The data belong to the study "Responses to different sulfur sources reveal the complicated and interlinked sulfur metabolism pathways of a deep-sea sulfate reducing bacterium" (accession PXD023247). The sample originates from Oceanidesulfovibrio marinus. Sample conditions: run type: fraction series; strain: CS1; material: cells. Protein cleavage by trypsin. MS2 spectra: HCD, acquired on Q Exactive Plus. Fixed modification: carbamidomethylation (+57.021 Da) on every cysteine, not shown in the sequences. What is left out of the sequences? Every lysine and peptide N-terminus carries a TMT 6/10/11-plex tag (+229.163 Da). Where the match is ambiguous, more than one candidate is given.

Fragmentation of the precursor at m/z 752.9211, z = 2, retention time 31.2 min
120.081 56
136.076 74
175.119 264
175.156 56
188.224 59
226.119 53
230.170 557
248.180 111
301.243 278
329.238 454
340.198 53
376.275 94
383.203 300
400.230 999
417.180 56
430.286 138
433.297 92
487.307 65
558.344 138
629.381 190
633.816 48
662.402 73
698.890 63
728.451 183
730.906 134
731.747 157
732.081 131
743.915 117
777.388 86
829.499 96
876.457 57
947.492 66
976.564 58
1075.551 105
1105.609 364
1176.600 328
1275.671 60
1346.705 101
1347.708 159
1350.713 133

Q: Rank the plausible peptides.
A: VTGAAVTFEPGAR, probability 99%

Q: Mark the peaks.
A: 120.08 -> immonium F; 175.12 -> y1; 226.12 -> internal PGA; 230.17 -> intact tag; 301.24 -> a1; 329.24 -> b1; 383.20 -> y4-NH3; 400.23 -> y4; 430.29 -> b2; 487.31 -> b3; 558.34 -> b4; 629.38 -> b5; 728.45 -> b6; 743.92 -> precursor-H2O++; 777.39 -> y7; 829.50 -> b7; 876.46 -> y8; 947.49 -> y9; 976.56 -> b8; 1075.55 -> y11; 1105.61 -> b9; 1176.60 -> y12

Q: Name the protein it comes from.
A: Cupin domain-containing protein (E8L03_07240, A0ABX6NDQ4), residues 38 to 50 (other genes whose proteins hold it: 1).

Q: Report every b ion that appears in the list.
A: b1, b2, b3, b4, b5, b6, b7, b8 and b9.

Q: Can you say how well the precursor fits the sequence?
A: +1.9 ppm, based on a calculated m/z of 752.9197.

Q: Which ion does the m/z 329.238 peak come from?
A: m/z 329.238 is assigned as b1, that is, the first residue (V), charge 1+.